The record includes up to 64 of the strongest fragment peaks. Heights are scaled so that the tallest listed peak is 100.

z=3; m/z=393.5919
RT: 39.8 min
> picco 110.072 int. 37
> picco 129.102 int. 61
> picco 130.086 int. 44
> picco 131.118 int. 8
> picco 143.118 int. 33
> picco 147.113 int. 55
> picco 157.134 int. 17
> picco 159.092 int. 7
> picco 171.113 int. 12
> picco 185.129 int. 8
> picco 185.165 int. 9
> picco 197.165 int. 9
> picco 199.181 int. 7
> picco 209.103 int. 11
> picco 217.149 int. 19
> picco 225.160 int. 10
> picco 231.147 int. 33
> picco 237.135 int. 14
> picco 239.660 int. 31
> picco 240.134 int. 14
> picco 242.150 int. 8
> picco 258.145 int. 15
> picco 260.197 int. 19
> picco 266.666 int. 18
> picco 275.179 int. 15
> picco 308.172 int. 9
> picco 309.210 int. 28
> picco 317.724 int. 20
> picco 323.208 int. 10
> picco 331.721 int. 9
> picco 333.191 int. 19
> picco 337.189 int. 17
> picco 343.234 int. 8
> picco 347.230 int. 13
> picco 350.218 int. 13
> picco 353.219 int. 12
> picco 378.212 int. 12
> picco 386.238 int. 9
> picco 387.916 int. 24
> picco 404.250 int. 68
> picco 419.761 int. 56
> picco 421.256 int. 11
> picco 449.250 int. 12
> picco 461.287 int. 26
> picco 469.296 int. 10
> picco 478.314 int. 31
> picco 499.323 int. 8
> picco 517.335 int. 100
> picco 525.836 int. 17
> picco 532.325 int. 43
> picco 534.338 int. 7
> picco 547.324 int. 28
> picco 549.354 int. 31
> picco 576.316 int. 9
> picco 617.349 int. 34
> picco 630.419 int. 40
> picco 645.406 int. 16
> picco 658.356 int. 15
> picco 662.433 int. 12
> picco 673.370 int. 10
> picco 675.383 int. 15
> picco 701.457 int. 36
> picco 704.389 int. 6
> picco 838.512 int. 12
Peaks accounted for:
y5 517.34
y4 404.25
y1-H2O 129.10
y8²⁺ 419.76
y1 147.11
y1-NH3 130.09
b5-NH3 532.33
y6 630.42
Imm-H 110.07
y7 701.46
b4-NH3²⁺ 231.15
int IG-CO 143.12
b5 549.35
b4 478.31
b4²⁺ 239.66
b4-NH3 461.29
precursor-NH3³⁺ 387.92
y2 260.20
b5-NH3²⁺ 266.67
y10²⁺ 525.84
int AI-CO 157.13
b6-NH3 645.41
b5²⁺ 275.18
int IGS 258.15
int VH 237.14
int IGS-H2O 240.13
y3 347.23
int LVH 350.22
int IG 171.11
y8 838.51
b6 662.43
int HA 209.10
int LVHA 421.26
y9²⁺ 469.30
b6-NH3²⁺ 323.21
b2-NH3 225.16
y4-H2O 386.24
int VHA 308.17
b6²⁺ 331.72
y5-H2O 499.32
int AI 185.13
ID: KLVHAIIGSLK
Confidence: almost certain, 99%
Mods: none
Elemental formula: C55H99N15O13
Precursor error: -0.7 ppm
Bonds covered: 10 of 10
Neutral mass: 1177.754 Da
Order taken from the database: none

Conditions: Sampled organism(s): Homo sapiens. Peptides were generated by digestion with trypsin. For these spectra the fragmentation method was HCD.